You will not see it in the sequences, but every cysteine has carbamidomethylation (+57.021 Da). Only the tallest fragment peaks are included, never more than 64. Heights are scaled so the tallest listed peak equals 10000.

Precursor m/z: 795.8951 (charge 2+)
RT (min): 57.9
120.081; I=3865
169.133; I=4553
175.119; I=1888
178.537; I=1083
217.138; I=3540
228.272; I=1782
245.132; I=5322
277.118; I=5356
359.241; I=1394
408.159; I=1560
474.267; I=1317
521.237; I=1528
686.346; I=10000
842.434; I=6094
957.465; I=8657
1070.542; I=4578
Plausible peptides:
1) IMFEIDGVPDDIAR: 99%
Mods: none
Theoretical neutral mass: 1589.7759 Da
Error: -0.2 ppm
Share of listed intensity explained: 88%
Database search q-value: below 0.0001
From protein: Large ribosomal subunit protein uL16 (rplP, B8H4E1)
Species: Caulobacter vibrioides
Measured neutral mass: 1589.776 Da
Stretches of unproven order: I1-M2, F3-E4, G7-V8, P9-D10, I12-A13
Annotation:
immonium F: 120.081
y1: 175.119
a2: 217.138
b2: 245.132
int FE: 277.118
y3: 359.241
int MFE: 408.159
y4: 474.267
b4: 521.237
y6: 686.346
y8: 842.434
y9: 957.465
y10: 1070.542

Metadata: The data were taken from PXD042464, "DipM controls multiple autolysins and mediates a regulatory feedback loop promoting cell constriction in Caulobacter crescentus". Sample species: Caulobacter vibrioides. The study maps protein interaction partners of the cell-division regulator DipM and its autolysin targets in Caulobacter crescentus by crosslinking co-immunoprecipitation and mass spectrometry. These runs belong to the SdpA-FLAG bait experiment, in which the FLAG-tagged lytic transglycosylase SdpA is compared with an untagged SdpA control strain. Formaldehyde-crosslinked cells grown in M2G with xylose were lysed (French press, Triton X-100), anti-FLAG magnetic bead pull-down, on-bead trypsin digestion, C18 cleanup, LC-MS/MS on Q Exactive Plus. The sample: strain: NA1000 derivative; material: cells; extract: anti-FLAG co-immunoprecipitation after formaldehyde crosslinking. Enzyme used for proteolysis: trypsin. Spectra from Q Exactive Plus, fragmentation method HCD.